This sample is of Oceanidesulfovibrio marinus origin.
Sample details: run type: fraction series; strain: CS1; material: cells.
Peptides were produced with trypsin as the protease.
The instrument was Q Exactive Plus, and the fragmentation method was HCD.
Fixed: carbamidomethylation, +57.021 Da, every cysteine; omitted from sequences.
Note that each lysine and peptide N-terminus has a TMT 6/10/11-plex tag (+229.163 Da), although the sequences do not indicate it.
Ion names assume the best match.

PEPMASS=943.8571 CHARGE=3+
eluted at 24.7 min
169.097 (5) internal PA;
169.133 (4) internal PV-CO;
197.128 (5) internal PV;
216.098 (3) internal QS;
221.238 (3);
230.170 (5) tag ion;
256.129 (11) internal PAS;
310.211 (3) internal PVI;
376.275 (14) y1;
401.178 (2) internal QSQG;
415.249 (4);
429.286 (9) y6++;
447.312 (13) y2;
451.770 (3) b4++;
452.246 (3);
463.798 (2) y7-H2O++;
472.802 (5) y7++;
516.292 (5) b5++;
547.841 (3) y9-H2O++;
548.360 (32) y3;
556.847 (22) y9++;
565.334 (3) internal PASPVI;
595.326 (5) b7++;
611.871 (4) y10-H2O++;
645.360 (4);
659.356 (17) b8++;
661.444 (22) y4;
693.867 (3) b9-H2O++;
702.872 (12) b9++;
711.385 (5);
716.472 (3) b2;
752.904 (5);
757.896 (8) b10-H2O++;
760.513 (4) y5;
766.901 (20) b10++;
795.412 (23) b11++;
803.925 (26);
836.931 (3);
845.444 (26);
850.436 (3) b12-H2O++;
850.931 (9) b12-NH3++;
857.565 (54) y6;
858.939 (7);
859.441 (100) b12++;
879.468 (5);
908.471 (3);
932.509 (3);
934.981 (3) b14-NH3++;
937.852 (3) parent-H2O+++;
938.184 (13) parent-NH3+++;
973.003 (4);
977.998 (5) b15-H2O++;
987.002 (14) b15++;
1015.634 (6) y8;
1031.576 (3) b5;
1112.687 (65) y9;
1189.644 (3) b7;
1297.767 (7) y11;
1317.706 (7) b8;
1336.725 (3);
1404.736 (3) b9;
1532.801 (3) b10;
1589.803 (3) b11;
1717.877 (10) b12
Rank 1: KEGEESAQSQGQPASPVITAK - 99%
Molecular formula: C113[13C]12H208N29[15N]3O41 | Calculated monoisotopic mass: 2828.5488 Da | Bond coverage: 17 of 20 | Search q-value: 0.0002 | Protein match: Efflux RND transporter periplasmic adaptor subunit (DQK91_01460, A0A6P1ZQ27) | Location: 34-54 | Species: Oceanidesulfovibrio marinus | Observed mass: 2828.549 Da | Order taken from the database: K1-E2, G3-E4, S6-A7